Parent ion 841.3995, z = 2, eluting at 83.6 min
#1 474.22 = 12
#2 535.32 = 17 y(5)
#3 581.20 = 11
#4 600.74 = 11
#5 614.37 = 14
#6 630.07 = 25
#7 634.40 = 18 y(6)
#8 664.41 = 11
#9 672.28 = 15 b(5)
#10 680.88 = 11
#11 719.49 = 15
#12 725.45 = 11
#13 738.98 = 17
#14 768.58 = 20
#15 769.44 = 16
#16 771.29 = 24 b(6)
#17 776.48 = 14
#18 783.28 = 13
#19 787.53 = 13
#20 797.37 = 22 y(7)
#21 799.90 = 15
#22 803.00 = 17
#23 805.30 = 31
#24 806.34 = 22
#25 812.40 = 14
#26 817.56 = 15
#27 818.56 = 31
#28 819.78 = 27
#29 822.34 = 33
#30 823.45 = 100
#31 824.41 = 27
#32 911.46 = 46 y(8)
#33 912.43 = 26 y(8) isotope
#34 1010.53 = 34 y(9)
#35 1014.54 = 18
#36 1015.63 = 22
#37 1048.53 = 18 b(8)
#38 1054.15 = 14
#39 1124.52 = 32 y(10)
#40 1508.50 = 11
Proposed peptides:
#1 (cam)-ADQWNVNYVETSAK [toss-up]
#2 AD(cam)QWNVNYVETSAK [long shot]
These differ only in where the modification sits.
Precursor neutral mass: 1680.784 Da

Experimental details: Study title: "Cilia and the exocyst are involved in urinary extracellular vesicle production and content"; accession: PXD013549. The sample derives from Canis lupus familiaris. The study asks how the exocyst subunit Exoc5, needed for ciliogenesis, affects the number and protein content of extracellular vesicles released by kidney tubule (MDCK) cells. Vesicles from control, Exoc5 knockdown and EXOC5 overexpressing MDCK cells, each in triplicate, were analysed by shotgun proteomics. The sample: strain: MDCK; material: extracellular vesicles from conditioned medium; medium: MEM with 5% exosome-depleted FBS; extract: ultracentrifugation pellet, tryptic digest. Enzyme used for proteolysis: trypsin. Note that the instrument was LTQ Orbitrap Elite. Fragments were measured at unit resolution, so match them within 0.5 m/z.